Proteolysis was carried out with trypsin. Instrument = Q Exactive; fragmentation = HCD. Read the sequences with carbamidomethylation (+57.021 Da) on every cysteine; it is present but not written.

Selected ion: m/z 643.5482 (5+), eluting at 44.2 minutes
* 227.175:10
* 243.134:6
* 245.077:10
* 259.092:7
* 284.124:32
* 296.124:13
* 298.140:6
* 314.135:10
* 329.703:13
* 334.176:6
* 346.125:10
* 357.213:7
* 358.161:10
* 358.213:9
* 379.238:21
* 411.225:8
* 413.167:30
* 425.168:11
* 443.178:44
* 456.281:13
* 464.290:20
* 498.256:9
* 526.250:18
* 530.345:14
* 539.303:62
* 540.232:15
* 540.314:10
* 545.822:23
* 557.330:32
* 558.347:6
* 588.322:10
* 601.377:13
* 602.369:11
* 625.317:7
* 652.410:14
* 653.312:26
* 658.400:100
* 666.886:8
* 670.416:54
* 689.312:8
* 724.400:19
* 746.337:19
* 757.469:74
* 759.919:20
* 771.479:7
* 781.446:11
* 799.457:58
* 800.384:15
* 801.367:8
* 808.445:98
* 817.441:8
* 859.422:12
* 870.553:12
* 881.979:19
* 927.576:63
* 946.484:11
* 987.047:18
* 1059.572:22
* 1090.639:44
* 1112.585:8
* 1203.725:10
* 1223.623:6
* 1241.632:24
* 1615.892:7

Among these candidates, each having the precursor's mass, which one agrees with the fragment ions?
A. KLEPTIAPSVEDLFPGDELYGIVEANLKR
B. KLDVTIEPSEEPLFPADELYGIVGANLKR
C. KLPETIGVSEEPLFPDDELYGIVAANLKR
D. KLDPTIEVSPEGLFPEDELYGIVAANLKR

Best fit: B
How many b and y ions match? 2 for A, 29 for B, 3 for C and 4 for D.

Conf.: very high, 99%
Labelled peaks: 243.134 int. IE, 245.077 int. DE, 259.092 int. EE, 284.124 int. PAD, 296.124 int. EPS-18, 314.135 int. EPS, 329.703 y6^2, 334.176 int. LYG, 346.125 int. SEE, 357.213 b3, 358.161 int. DEL, 358.213 int. PLF, 379.238 y7^2, 413.167 int. PADE, 443.178 int. EPSE, 456.281 b4, 464.290 y9^2, 526.250 int. PADEL, 530.345 y4, 539.303 y15^3, 540.232 int. PSEEP, 545.822 y10^2, 557.330 b5, 588.322 y16^3, 601.377 y5, 602.369 y11^2, 652.410 b6-18, 653.312 int. PSEEPL, 658.400 y6, 666.886 y12^2, 670.416 b6, 689.312 int. PADELY, 724.400 y13^2, 757.469 y7, 759.919 y14^2, 781.446 b7-18, 799.457 b7, 808.445 y15^2, 870.553 y8, 881.979 y16^2, 927.576 y9, 987.047 y18^2, 1090.639 y10, 1112.585 b10, 1203.725 y11, 1223.623 b11-18, 1241.632 b11, 1615.892 y15